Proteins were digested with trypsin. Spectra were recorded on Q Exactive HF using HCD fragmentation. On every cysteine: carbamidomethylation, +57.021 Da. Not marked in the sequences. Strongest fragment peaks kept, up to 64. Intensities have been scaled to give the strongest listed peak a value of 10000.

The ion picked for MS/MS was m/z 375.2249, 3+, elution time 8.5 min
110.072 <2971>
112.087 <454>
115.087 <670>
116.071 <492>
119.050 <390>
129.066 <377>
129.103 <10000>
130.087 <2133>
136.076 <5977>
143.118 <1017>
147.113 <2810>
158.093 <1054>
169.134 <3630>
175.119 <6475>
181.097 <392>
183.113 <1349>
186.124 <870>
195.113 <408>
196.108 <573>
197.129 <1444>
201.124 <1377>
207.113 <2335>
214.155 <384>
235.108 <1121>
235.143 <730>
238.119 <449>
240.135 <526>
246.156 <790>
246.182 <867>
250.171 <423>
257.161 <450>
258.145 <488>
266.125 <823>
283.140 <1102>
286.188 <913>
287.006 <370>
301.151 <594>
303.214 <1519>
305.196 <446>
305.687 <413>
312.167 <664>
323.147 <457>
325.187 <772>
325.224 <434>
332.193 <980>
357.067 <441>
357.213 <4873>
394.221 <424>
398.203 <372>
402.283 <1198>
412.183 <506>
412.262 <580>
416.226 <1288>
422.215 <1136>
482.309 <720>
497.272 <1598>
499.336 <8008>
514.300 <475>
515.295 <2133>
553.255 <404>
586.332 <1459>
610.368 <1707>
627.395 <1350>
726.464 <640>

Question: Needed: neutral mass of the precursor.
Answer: The neutral mass is 1122.653 Da, from (m/z − 1.00728) × 3.

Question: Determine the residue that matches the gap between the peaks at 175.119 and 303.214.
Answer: They sit 128.095 apart, and that matches lysine (K) (residue mass 128.095).

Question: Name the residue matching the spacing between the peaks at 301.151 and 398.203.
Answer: The gap equals 97.052 and corresponds to proline (P), which has a residue mass of 97.053.

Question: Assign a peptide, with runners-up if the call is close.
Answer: DGKPVQPVKR (confident)

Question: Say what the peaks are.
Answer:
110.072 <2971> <unknown>
112.087 <454> <immonium R-NH3>
115.087 <670> <unknown>
116.071 <492> <unknown>
119.050 <390> <unknown>
129.066 <377> <unknown>
129.103 <10000> <unknown>
130.087 <2133> <unknown>
136.076 <5977> <unknown>
143.118 <1017> <unknown>
147.113 <2810> <unknown>
158.093 <1054> <y1-NH3>
169.134 <3630> <unknown>
175.119 <6475> <y1>
181.097 <392> <unknown>
183.113 <1349> <unknown>
186.124 <870> <unknown>
195.113 <408> <unknown>
196.108 <573> <unknown>
197.129 <1444> <unknown>
201.124 <1377> <unknown>
207.113 <2335> <unknown>
214.155 <384> <unknown>
235.108 <1121> <unknown>
235.143 <730> <unknown>
238.119 <449> <unknown>
240.135 <526> <b5-H2O++>
246.156 <790> <unknown>
246.182 <867> <unknown>
250.171 <423> <y4++>
257.161 <450> <unknown>
258.145 <488> <unknown>
266.125 <823> <unknown>
283.140 <1102> <b3-H2O>
286.188 <913> <y2-NH3>
287.006 <370> <unknown>
301.151 <594> <b3>
303.214 <1519> <y2>
305.196 <446> <unknown>
305.687 <413> <y5-NH3++>
312.167 <664> <unknown>
323.147 <457> <unknown>
325.187 <772> <int. PVQ>
325.224 <434> <int. KPV>
332.193 <980> <unknown>
357.067 <441> <unknown>
357.213 <4873> <unknown>
394.221 <424> <unknown>
398.203 <372> <b4>
402.283 <1198> <y3>
412.183 <506> <unknown>
412.262 <580> <y7++>
416.226 <1288> <unknown>
422.215 <1136> <unknown>
482.309 <720> <y4-NH3>
497.272 <1598> <b5>
499.336 <8008> <y4>
514.300 <475> <unknown>
515.295 <2133> <unknown>
553.255 <404> <unknown>
586.332 <1459> <unknown>
610.368 <1707> <y5-NH3>
627.395 <1350> <y5>
726.464 <640> <y6>

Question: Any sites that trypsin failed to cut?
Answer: The enzyme failed to cut after K9, giving a count of 1.

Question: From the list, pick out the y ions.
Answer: y1, y2, y3, y4, y5, y6 and y7.

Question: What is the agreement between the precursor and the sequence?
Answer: The m/z calculates to 375.2243, so the error is +1.7 ppm.